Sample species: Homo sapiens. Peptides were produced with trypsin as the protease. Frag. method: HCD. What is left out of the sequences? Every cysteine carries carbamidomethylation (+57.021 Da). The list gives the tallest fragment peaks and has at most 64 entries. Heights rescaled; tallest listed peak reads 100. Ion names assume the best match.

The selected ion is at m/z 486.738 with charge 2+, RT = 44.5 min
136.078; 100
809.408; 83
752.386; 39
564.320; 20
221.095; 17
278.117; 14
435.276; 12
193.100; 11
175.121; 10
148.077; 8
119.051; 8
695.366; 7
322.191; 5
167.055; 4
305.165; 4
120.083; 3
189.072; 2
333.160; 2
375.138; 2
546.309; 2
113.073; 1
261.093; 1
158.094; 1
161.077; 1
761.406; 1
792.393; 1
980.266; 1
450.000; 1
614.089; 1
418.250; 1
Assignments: 175.12 [y1]; 322.19 [y2]; 435.28 [y3]; 564.32 [y4]; 695.37 [y5]; 752.39 [y6]; 809.41 [y7]; 221.10 [b2]; 278.12 [b3]; 158.09 [y1-NH3]; 305.17 [y2-NH3]; 418.25 [y3-NH3]; 546.31 [y4-H2O]; 193.10 [a2]; 161.08 [int GM-CO]; 189.07 [int GM]; 261.09 [int ME]; 375.14 [int GGME]; 120.08 [immonium F]; 136.08 [immonium Y]
Proposed sequence: YGGMELFR
Confidence: firm, 99%
Not ruled out: none close
Modifications: none
Chemical formula: C44H65N11O12S
Theoretical neutral mass: 971.4535 Da
Cleavages seen: 7 of 7
Protein: Nuclear receptor ROR-gamma (RORC, P51449)
Residues: 382-389
Precursor neutral mass: 971.461 Da